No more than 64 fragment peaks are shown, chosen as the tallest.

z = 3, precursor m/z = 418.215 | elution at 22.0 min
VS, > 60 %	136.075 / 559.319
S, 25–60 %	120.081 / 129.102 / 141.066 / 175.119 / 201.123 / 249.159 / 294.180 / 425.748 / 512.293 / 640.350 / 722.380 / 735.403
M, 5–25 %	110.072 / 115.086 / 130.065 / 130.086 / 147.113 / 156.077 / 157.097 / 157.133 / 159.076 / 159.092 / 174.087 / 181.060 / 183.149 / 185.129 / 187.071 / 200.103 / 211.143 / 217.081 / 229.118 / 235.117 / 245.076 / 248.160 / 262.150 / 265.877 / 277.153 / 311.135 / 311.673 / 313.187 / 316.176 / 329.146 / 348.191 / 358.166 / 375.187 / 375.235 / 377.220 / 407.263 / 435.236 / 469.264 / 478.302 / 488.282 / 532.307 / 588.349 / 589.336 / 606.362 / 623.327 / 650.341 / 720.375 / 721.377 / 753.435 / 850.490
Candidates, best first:
- ADESPLQHLSR (prob. 0.99)
Modified residues: none; Elemental formula: C52H85N17O19; Backbone bonds with an ion: 9 of 10; Neutral mass: 1251.623 Da; Residues whose order the peaks leave open: A1-D2
Peak annotations: 110.072 [imm. H], 159.076 [a2], 175.119 [y1], 187.071 [b2], 262.150 [y2], 311.673 [y5-H2O++], 375.235 [y3], 377.220 [y6++], 425.748 [y7++], 469.264 [y8++], 512.293 [y4], 623.327 [y5-NH3], 640.350 [y5], 753.435 [y6], 850.490 [y7]

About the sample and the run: Digested with trypsin. The spectra come from Q Exactive, and fragmentation was by HCD.